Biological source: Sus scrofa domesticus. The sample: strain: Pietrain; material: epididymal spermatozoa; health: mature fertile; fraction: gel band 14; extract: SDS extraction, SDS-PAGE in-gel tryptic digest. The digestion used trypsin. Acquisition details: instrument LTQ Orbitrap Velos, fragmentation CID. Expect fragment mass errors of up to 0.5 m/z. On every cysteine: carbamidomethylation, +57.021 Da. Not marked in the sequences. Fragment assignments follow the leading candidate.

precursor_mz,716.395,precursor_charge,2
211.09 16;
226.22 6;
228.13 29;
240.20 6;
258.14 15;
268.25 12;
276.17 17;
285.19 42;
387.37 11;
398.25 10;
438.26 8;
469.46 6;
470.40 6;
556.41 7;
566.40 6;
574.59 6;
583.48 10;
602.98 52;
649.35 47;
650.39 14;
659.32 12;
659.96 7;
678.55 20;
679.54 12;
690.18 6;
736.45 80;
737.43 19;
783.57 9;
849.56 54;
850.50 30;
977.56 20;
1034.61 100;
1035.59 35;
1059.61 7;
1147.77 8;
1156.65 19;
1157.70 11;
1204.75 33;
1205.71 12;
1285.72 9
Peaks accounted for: 276.17 y2; 649.35 y5; 736.45 y6; 849.56 y7; 977.56 y8; 1034.61 y9; 1147.77 y10; 574.59 y10²⁺; 1204.75 y11; 602.98 y11²⁺; 659.32 y12²⁺; 228.13 b2; 285.19 b3; 398.25 b4; 583.48 b6; 783.57 b8; 1156.65 b11; 1285.72 b12; 258.14 y2-H2O; 211.09 b2-NH3; 268.25 b3-NH3; 438.26 b5-NH3; 566.40 b6-NH3; 678.55 b7-H2O; 650.39 y5 M+1; 737.43 y6 M+1; 850.50 y7 M+1; 1035.59 y9 M+1; 1157.70 b11 M+1; 1205.71 y11 M+1
Possible sequences:
* NLGIGKISPFEEK | secure
Formula: C65H106N16O20
Intensity explained: 91%
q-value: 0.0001
Precursor neutral mass: 1430.775 Da